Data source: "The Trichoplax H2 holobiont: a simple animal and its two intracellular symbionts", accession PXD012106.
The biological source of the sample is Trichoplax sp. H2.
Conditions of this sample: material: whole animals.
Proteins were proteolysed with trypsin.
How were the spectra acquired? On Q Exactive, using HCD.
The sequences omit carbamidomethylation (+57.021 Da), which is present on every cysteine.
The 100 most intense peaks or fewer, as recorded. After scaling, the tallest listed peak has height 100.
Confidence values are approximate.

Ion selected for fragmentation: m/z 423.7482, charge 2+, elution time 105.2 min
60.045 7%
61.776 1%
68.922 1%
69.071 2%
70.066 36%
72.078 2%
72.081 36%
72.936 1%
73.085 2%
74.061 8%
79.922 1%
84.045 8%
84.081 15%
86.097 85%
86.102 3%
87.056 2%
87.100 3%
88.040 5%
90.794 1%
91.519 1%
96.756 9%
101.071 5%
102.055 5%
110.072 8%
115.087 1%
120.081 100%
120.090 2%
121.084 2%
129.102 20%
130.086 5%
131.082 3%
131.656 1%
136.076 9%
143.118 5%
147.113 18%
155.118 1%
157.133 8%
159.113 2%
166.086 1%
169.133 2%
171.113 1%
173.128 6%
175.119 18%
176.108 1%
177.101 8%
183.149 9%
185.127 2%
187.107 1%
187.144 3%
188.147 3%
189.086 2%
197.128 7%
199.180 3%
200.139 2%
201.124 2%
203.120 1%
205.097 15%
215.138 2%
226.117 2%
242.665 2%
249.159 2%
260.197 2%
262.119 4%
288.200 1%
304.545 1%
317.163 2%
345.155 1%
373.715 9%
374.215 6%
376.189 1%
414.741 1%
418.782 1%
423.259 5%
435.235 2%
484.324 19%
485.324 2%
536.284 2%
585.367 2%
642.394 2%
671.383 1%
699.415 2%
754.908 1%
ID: FGGTPVLR, probability 0.90
Modified residues: none
Elemental formula: C39H63N11O10
Precursor mass error: +7.0 ppm
Matched intensity: 61%
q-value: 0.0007
Protein: ribose-5-phosphate isomerase (TRIADDRAFT_58573, B3S327)
Measured neutral mass: 845.482 Da
Order not shown by the fragments: P5-V6
Interpreted peaks:
70.07  immonium P
72.08  immonium V
73.09  immonium V+i
74.06  immonium T
86.10  immonium L/I
87.10  immonium L/I+i
120.08  immonium F
121.08  immonium F+i
169.13  internal-PV-CO
175.12  y1
177.10  a2
197.13  internal-PV
205.10  b2
242.67  y4²⁺
262.12  b3
288.20  y2
345.16  b4-H2O
414.74  precursor-H2O²⁺
484.32  y4
485.32  y4+i
585.37  y5
642.39  y6
699.42  y7